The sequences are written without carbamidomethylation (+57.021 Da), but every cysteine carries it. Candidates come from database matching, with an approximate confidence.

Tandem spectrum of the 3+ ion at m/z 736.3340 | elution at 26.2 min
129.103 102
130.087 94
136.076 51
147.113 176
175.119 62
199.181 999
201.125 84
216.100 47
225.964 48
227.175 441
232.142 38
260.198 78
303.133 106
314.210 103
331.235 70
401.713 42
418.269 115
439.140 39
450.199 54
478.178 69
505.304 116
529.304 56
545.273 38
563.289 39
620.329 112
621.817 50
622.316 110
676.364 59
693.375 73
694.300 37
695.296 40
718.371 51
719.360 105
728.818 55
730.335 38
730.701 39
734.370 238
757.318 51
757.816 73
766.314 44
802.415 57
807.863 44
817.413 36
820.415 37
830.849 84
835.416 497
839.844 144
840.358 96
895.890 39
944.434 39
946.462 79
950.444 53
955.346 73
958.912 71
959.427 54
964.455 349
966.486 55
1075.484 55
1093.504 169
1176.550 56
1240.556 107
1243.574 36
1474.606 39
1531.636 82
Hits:
- LISSQFGSM[Oxidation]M[Oxidation]EETNDSSAIK - near certain
Modifications: oxidation on M9 and oxidation on M10; Chemical formula: C90H147N23O37S2; Theoretical neutral mass: 2205.9770 Da; Precursor mass error: +1.5 ppm; Share of listed intensity explained: 77%; Species: Scophthalmus maximus; Observed mass: 2205.980 Da
Fragment matches: 129.103: y1-H2O; 130.087: y1-NH3; 147.113: y1; 199.181: a2; 201.125: y4-NH3 2+; 216.100: int(SQ); 227.175: b2; 260.198: y2; 303.133: int(SSQ); 314.210: b3; 331.235: y3; 418.269: y4; 450.199: int(SSQF); 505.304: y5; 529.304: b5; 620.329: y6; 676.364: b6; 694.300: y12 2+; 730.335: prec-H2O 3+; 734.370: y7; 757.318: y14-H2O 2+; 757.816: y14-NH3 2+; 766.314: y14 2+; 802.415: b8-H2O; 817.413: y8-H2O; 820.415: b8; 830.849: y15-H2O 2+; 835.416: y8; 839.844: y15 2+; 946.462: y9-H2O; 950.444: b9-NH3; 964.455: y9; 1075.484: y10-H2O; 1093.504: y10; 1240.556: y11; 1474.606: y13; 1531.636: y14

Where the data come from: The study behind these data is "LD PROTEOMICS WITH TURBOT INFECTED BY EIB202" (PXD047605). Material from Scophthalmus maximus was analysed. Sample conditions: material: liver lipid droplets; time: 48 hours post-injection; treatment: PBS injection (control). Protein digestion was performed with trypsin. Mass spectrometer Q Exactive HF, fragmentation HCD.